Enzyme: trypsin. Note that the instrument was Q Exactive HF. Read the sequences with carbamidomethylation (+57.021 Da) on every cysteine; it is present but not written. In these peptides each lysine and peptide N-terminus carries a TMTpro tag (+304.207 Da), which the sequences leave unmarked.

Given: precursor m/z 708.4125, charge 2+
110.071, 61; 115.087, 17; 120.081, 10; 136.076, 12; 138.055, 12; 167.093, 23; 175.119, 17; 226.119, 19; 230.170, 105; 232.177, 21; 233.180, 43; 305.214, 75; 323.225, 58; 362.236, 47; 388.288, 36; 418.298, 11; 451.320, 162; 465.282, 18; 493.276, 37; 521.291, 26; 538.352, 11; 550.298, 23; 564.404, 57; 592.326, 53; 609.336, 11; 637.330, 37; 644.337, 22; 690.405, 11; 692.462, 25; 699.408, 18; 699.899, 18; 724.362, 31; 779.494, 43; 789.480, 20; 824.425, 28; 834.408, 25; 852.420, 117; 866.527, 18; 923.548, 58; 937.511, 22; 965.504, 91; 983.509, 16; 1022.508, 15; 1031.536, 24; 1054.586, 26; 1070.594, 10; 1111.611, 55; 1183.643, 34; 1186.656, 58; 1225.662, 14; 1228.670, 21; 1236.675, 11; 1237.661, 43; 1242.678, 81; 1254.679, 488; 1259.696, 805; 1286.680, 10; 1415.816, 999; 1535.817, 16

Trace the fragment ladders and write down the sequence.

A neutral mass of 1414.810 Da follows from the precursor at m/z 708.4125 with charge 2+.

y-ion series, C-terminus onward, starting at 19.018 (water plus a proton):
y1 451.320: +432.302 = K(+304.21)
y2 564.404: +113.084 = L/I
y3 692.462: +128.058 = Q
y4 779.494: +87.032 = S
y5 866.527: +87.033 = S
y6 923.548: +57.021 = G
y7 1054.586: +131.038 = M
Last y -> MH+ (whole peptide): 361.23 = G with the terminal +304.21

Reading the b ions from the N-terminus, with a proton (1.007) as the start:
b1 362.236: +361.229 = G with the terminal +304.21
b2 493.276: +131.040 = M
b3 550.298: +57.022 = G
b4 637.330: +87.032 = S
b5 724.362: +87.032 = S
b6 852.420: +128.058 = Q
b7 965.504: +113.084 = L/I
Between the last b ion and the whole peptide (MH+ - H2O): 432.30 = K(+304.21)

Match: GMGSSQLK, calculated mass 1414.810 Da. The masses do not tell L from I, so that choice is not read from the ladders.

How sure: confident
Matched peaks: 451.320 (y1), 564.404 (y2), 692.462 (y3), 779.494 (y4), 866.527 (y5), 923.548 (y6), 1054.586 (y7), 362.236 (b1), 493.276 (b2), 550.298 (b3), 637.330 (b4), 724.362 (b5), 852.420 (b6), 965.504 (b7), 834.408 (b6-18), 465.282 (a2), 609.336 (a4), 824.425 (a6), 937.511 (a7), 699.408 (precursor-18^2), 699.899 (precursor-17^2), 1415.816 (precursor), 305.214 (cleaved tag)